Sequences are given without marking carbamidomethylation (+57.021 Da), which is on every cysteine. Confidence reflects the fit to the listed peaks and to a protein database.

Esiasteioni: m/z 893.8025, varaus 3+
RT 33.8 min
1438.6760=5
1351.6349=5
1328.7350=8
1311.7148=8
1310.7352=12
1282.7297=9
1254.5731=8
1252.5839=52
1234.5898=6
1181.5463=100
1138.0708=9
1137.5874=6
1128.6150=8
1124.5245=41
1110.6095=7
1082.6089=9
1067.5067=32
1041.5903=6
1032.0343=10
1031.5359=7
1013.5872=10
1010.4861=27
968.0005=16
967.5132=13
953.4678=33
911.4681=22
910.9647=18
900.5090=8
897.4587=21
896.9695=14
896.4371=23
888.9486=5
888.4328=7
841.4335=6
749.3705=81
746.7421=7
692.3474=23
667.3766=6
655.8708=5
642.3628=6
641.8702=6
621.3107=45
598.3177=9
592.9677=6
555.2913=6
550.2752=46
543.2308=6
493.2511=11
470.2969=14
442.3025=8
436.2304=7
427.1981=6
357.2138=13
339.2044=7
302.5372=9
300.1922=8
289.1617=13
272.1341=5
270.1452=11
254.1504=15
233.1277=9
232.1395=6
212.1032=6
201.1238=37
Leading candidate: unassigned

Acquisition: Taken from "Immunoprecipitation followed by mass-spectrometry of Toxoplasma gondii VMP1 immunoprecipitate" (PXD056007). The sample derives from Toxoplasma gondii RH. Experimental condition: strain: RH TIR1; material: tachyzoites grown in human foreskin fibroblasts; genotype: VMP1 auxin-inducible degron, HA-tagged; treatment: no auxin (IAA); time: 48 h post-infection; extract: anti-HA immunoprecipitate. The digestion used trypsin. Note that the data were acquired on Q Exactive HF with HCD fragmentation.